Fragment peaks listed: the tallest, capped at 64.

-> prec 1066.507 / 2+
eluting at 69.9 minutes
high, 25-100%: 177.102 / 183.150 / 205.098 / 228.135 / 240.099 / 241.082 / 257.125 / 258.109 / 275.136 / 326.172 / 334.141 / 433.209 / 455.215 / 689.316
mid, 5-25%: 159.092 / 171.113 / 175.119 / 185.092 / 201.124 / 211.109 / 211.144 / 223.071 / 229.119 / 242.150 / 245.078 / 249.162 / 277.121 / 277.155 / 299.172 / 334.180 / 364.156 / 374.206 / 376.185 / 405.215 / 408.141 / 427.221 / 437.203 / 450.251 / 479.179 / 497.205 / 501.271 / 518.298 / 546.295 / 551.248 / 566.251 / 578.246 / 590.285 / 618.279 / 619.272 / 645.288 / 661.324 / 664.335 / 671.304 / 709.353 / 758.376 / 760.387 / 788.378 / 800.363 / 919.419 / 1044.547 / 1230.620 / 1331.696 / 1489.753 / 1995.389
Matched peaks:
  257.125 y2-H2O
  258.109 y2-NH3
  334.141 b3
  689.316 internal-PIDEYA
  326.172 internal-PID
  455.215 internal-EPID
  205.098 b2
  275.136 y2
  433.209 b4
  177.102 a2
  618.279 internal-PIDEY
  479.179 internal-DEYA
  408.141 internal-DEY
  405.215 a4
  546.295 b5
  709.353 b6
  374.206 y3
  299.172 internal-AVQ
  334.180 internal-YAV
  376.185 internal-FEV
  518.298 a5
Sequence: GFEVLYMTEPIDEYAVQQ (90%)
Mods: none
Share of listed intensity explained: 56%
Bond coverage: 7 of 17
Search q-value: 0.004
Measured neutral mass: 2130.999 Da

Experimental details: Cleavage enzyme: trypsin. Instrument | Orbitrap Fusion Lumos.